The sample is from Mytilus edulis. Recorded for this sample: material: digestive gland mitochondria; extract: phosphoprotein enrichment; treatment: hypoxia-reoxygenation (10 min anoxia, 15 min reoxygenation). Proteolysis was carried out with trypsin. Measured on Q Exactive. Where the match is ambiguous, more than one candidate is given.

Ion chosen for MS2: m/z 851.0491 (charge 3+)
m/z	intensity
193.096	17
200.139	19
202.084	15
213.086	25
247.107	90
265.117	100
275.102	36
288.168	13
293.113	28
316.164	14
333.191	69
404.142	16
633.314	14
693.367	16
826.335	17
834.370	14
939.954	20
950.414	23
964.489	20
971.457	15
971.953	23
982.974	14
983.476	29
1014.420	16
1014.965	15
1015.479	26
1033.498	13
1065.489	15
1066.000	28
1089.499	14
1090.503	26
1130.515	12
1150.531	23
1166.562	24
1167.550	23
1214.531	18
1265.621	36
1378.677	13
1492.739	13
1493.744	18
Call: EYETSSNTM(+15.99)NIVSDRDNFVWK
Match probability: 99%
Could also be: none in contention
PTMs: oxidation on M9
Error: -3.1 ppm
Share of listed intensity explained: 58%
Cleavages seen: 11 of 20
Precursor neutral mass: 2550.125 Da
Order not fixed by the main ion series: E1-Y2, S6-M9, S13-D14, R15-D16, N17-V19, W20-K21
Peak labels: a2 at 265.12, b2-H2O at 275.10, b2 at 293.11, y2-NH3 at 316.16, y2 at 333.19, b3-H2O at 404.14, y10++ at 633.31, y5 at 693.37, y7 at 964.49, y16++ at 971.46, y16++ 13C at 971.95, y17-CH4SO++ at 982.97, y17-CH4SO++ 13C at 983.48, y17++ at 1014.97, y18-CH4SO++ at 1033.50, y18++ at 1065.49, y18++ 13C at 1066.00, y9 at 1166.56, y10 at 1265.62, y11 at 1378.68, y12 at 1492.74, y12 13C at 1493.74